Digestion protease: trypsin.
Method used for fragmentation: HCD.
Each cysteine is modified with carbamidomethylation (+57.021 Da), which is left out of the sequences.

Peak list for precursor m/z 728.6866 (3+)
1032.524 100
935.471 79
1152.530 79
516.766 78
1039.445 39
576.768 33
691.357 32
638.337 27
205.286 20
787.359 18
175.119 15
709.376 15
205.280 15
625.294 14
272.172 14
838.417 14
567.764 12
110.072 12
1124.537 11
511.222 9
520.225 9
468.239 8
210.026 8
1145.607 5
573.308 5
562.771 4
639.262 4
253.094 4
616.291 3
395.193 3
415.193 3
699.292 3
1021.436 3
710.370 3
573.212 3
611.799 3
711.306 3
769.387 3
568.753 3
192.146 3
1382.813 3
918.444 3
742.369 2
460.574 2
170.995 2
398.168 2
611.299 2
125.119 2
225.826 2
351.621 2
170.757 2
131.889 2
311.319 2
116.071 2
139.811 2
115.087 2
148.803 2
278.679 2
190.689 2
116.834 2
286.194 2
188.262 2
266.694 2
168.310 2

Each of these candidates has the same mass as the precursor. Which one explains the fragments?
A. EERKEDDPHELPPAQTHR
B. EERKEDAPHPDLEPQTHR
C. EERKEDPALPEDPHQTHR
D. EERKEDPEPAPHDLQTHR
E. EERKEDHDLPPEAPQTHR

Option E: EERKEDHDLPPEAPQTHR. Matches (b and y ions) = 5 for A, 4 for B, 3 for C, 4 for D and 17 for E.

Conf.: 99%
Peak identities: {"immonium H": 110.072, "y1": 175.119, "int DH": 253.094, "int PPEA": 395.193, "b3-17": 398.168, "b3": 415.193, "y8^2": 468.239, "b8-18^2": 511.222, "y9^2": 516.766, "b8^2": 520.225, "b9-18^2": 567.764, "y10^2": 573.308, "b9^2": 576.768, "b10-18^2": 616.291, "b10^2": 625.294, "y5": 638.337, "y6": 709.376, "b6": 787.359, "y7": 838.417, "y8-17": 918.444, "y8": 935.471, "b8-18": 1021.436, "y9": 1032.524, "b8": 1039.445, "a9": 1124.537, "y10": 1145.607, "b9": 1152.530}